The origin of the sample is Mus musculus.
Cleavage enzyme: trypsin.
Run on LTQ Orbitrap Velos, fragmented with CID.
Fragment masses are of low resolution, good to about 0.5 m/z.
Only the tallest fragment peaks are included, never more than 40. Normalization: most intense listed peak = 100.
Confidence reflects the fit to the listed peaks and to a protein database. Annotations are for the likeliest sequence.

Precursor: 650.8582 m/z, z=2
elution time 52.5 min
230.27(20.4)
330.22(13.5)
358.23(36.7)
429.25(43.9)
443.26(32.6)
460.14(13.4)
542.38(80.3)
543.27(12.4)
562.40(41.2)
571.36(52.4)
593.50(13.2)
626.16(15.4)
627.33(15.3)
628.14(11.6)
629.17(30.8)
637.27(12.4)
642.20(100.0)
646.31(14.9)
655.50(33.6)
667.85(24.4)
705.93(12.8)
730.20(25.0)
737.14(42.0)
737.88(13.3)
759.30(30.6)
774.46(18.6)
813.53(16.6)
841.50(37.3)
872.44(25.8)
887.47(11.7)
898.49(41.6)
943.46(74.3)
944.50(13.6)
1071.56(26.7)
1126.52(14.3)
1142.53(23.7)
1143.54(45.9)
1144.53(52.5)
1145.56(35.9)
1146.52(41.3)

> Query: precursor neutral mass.
The m/z less the proton mass (1.00728), all multiplied by 2, is 1299.702 Da.

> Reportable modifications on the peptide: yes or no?
Yes, it bears a TMT 6/10/11-plex tag on the N-terminus and N-ethylmaleimide on C7.

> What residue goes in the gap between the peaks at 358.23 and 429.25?
A gap of 71.02 fits alanine (A), residue mass 71.04.

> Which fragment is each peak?
mz,ion
460.14,y3 +GC(nem)R
646.31,y4 +W
759.30,y5 +L
872.44,y6 +L
943.46,y7 +A
358.23,b1 +(tmt)-Q
429.25,b2 +A
542.38,b3 +L
655.50,b4 +L
841.50,b5 +W
898.49,b6 +G
1126.52,b7 +C(nem)
330.22,a1
813.53,a5
642.20,prec-H2O(2+)
543.27,b3+i
944.50,y7+i

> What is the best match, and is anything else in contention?
1. (tmt)-QALLWGC(nem)R - 0.99